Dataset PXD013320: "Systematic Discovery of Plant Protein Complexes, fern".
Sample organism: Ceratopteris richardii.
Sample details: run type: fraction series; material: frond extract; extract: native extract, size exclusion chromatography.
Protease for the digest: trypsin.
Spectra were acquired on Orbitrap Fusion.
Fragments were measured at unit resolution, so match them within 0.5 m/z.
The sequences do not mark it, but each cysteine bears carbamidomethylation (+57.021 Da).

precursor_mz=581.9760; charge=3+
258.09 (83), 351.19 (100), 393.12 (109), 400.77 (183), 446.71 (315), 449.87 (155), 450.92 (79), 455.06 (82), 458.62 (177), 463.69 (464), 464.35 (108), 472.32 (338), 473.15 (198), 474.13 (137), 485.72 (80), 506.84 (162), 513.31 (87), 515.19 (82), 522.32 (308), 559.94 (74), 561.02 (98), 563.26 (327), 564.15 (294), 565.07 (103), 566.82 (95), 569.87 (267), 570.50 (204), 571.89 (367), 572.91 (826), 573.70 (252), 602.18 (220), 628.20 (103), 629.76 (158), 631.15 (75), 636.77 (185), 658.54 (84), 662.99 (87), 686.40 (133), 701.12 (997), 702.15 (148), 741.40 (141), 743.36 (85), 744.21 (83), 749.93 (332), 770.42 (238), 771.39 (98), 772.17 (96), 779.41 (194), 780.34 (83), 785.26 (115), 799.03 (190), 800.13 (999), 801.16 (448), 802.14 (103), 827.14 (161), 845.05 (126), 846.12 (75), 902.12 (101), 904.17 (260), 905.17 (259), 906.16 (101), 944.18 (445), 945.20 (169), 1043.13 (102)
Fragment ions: 602.18 y5, 701.12 y6, 351.19 y6++, 800.13 y7, 400.77 y7++, 636.77 y12++, 686.40 y13++, 779.41 y15++, 845.05 b9, 944.18 b10, 472.32 b10++, 1043.13 b11, 522.32 b11++, 571.89 b12++, 749.93 b15++, 463.69 b10-H2O++, 702.15 y6 13C, 801.16 y7 13C, 846.12 b9 13C, 945.20 b10 13C
Candidates, best first:
1) GEGEVSGQTVVVQEVVK (0.99)
Chemical formula: C74H126N20O28; Calculated mass: 1742.9050 Da; Matched intensity: 47%; Cleavages seen: 8 of 16; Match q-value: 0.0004; Protein match: MACPF domain-containing protein (KP509_30G052000, A0A8T2R471); Protein's organism: Ceratopteris richardii; Residues the ladder does not order: G1-E2, G3-E4, S6-T9, Q13-V15, V16-K17